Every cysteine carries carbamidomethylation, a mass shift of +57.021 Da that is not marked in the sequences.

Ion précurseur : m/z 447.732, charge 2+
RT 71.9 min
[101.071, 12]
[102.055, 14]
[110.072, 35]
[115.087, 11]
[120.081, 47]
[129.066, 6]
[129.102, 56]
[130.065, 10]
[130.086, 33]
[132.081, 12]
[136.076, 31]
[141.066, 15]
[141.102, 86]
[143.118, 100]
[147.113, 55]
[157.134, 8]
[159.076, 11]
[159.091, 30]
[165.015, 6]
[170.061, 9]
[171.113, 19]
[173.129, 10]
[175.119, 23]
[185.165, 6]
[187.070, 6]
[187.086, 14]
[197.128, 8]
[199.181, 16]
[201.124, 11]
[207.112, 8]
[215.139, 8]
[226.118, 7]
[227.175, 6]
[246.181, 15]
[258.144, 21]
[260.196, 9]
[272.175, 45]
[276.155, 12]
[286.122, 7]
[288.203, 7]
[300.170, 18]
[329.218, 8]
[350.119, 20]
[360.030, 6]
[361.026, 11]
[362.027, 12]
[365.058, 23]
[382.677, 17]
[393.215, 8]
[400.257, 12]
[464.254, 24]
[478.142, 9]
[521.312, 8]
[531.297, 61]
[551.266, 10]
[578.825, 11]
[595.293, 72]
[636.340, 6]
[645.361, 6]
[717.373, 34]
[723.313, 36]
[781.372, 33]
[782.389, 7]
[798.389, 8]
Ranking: {"IWMAM[Oxidation]VK": "99%"}
Modifications: oxidation on M5
Formula: C41H67N9O9S2
Share of listed intensity explained: 41%
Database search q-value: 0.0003
Precursor neutral mass: 893.449 Da
Residues the ladder does not order: none
Peaks accounted for: y1-H2O = 129.102, y1-NH3 = 130.086, y1 = 147.113, imm(W) = 159.091, y2 = 246.181, a2 = 272.175, b2 = 300.170, y3-CH4SO = 329.218, internal MAM[Oxidation] = 350.119, y6-NH3^2 = 382.677, y3 = 393.215, y4-CH4SO = 400.257, y4 = 464.254, y5-CH4SO = 531.297, y5 = 595.293, y6-CH4SO = 717.373, y6 = 781.372

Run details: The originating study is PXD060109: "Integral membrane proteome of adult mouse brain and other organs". The biological material was derived from Mus musculus. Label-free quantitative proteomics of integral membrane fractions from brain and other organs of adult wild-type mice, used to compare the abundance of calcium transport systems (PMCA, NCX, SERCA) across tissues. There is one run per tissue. Sample conditions: genotype: wild type; material: spleen; extract: integral membrane fraction (carbonate-extracted); time: adult. The peptides result from digestion with trypsin.